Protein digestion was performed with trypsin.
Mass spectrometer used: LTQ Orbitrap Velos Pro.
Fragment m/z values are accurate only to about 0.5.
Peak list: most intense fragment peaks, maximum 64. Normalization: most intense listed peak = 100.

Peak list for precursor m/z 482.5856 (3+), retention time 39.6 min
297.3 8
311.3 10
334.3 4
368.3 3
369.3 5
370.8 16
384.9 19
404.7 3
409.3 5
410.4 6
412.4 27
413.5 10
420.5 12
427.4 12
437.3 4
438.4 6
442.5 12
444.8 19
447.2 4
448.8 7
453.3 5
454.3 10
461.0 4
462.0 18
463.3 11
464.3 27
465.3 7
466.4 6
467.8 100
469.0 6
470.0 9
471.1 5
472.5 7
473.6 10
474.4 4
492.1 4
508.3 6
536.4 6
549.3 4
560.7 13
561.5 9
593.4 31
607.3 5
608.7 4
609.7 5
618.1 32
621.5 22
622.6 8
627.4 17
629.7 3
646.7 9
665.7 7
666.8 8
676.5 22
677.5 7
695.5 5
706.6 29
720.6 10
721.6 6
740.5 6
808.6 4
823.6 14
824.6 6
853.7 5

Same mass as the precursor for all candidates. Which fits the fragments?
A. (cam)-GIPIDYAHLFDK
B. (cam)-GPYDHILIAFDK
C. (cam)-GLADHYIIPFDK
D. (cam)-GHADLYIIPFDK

Answer B: (cam)-GPYDHILIAFDK. How many b and y ions does each candidate match? 6 for A, 13 for B, 4 for C and 4 for D.

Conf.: 85%
Peak labels:
y3	409.3
y5	593.4
y5 2+	297.3
y6	706.6
y7 2+	410.4
y9 2+	536.4
y10 2+	618.1
y10 3+	412.4
y11 3+	444.8
b5	627.4
b6	740.5
b6 2+	370.8
b7 2+	427.4
y4-NH3	463.3